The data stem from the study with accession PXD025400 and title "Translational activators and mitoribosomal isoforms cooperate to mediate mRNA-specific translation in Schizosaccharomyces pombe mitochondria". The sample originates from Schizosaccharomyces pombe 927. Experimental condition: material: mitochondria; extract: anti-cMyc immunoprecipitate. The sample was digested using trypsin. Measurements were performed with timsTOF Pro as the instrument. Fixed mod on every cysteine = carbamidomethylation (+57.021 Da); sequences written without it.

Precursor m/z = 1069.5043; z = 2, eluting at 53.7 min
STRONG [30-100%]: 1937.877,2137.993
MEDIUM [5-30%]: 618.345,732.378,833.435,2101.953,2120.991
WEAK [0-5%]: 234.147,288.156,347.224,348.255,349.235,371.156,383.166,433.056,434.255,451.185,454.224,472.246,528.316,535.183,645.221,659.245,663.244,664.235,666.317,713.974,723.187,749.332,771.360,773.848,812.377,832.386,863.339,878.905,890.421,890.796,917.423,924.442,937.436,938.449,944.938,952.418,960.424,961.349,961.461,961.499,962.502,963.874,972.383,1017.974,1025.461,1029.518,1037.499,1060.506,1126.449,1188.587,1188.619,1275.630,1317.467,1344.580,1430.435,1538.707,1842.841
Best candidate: SLPSSEM[Oxidation]DSNLQTNPSSISK
Match confidence: secure
Mass error: +4.5 ppm | Bond coverage: 11 of 19 | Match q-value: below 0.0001 | From protein: Endoplasmic reticulum junction formation protein lunapark (lnp1, O94414) | Position in protein: 238-257 | Precursor neutral mass: 2136.994 Da | Order taken from the database: S1-L2, P3-S5, E6-D8, N10-L11, P15-S16, S19-K20
Annotation: 234.147 (y2); 288.156 (internal SSI); 347.224 (y3); 434.255 (y4); 454.224 (b5-H2O); 472.246 (b5); 618.345 (y6); 732.378 (y7); 833.435 (y8); 863.339 (b8); 960.424 (y18-H2O²⁺); 961.499 (y9); 1037.499 (prec-CH4SO²⁺); 1060.506 (prec-H2O²⁺); 1188.619 (y11); 1275.630 (y12); 1937.877 (y18); 2137.993 (prec)